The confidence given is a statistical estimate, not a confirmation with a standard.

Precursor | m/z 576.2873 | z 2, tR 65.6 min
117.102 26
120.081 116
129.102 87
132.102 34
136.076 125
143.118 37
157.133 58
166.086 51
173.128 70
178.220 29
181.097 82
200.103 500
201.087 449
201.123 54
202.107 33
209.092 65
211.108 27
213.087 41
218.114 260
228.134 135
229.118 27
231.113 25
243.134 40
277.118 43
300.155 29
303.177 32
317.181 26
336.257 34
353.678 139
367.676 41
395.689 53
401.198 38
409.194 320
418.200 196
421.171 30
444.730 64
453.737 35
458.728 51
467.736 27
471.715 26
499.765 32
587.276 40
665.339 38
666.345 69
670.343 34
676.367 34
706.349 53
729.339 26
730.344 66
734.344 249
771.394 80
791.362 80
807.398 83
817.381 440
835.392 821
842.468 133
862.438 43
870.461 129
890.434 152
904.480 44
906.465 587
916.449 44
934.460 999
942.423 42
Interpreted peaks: 120.081 imm F, 173.128 int(TV-CO), 181.097 b2-CH4SO, 200.103 y2-H2O, 201.087 y2-NH3, 201.123 int(TV), 218.114 y2, 228.134 int(VQ), 300.155 y3-NH3, 317.181 y3, 367.676 b5(2+), 401.198 b3, 409.194 b6-H2O(2+), 418.200 b6(2+), 458.728 b7-H2O(2+), 467.736 b7(2+), 587.276 b4, 670.343 b5-CH4SO, 706.349 a5, 734.344 b5, 771.394 b6-CH4SO, 807.398 a6, 817.381 b6-H2O, 835.392 b6, 870.461 b7-CH4SO, 906.465 a7, 916.449 b7-H2O, 934.460 b7
Putative peptide: M[+15.9949]PRWFTVQA (secure)
Modifications: oxidation on M1; Calculated monoisotopic mass: 1150.5594 Da; Error: +0.6 ppm; Backbone bonds with an ion: 5 of 8; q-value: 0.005; Protein: Tectonin beta-propeller repeat-containing protein 1 (TECPR1, Q7Z6L1); Residues: 549-557; Protein's organism: Homo sapiens; Measured neutral mass: 1150.560 Da

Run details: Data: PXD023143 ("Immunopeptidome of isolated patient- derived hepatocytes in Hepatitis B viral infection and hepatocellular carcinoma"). The sample analysed here came from Homo sapiens. Sample conditions: extract: HLA-I bound peptides (immunoprecipitation). Which protease was used? None; the peptides were measured undigested. MS/MS on Orbitrap Fusion Lumos, fragmentation by HCD.